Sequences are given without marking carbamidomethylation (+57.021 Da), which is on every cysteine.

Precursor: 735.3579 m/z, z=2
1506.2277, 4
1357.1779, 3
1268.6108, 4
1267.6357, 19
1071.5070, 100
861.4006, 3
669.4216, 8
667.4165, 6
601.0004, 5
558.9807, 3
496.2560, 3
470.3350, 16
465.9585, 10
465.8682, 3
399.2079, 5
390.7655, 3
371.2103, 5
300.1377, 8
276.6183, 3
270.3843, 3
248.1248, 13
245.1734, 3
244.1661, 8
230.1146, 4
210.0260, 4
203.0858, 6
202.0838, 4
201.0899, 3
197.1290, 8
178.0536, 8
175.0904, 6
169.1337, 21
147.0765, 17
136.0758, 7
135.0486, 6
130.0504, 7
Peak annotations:
mz,ion
1071.5070,y10
1267.6357,y12
203.0858,b2
300.1377,b3
399.2079,b4
496.2560,b5
175.0904,a2
371.2103,a4
169.1337,PV-CO internal
197.1290,PV internal
202.0838,SN internal
Proposed sequence: MAPVPLDDSNRPAS [0.60]
Measured neutral mass: 1468.701 Da

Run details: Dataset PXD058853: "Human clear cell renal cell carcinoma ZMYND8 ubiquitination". Biological source: Homo sapiens. Experimental condition: strain: HEK293T; material: cell lysate immunoprecipitate; genotype: overexpression of tagged ZMYND8, ubiquitin and SPOP. The peptides come from proteins digested with trypsin. What were the spectra measured on? LTQ Orbitrap Elite. Fragments with a clear isotope pattern were recalculated as singly charged ions.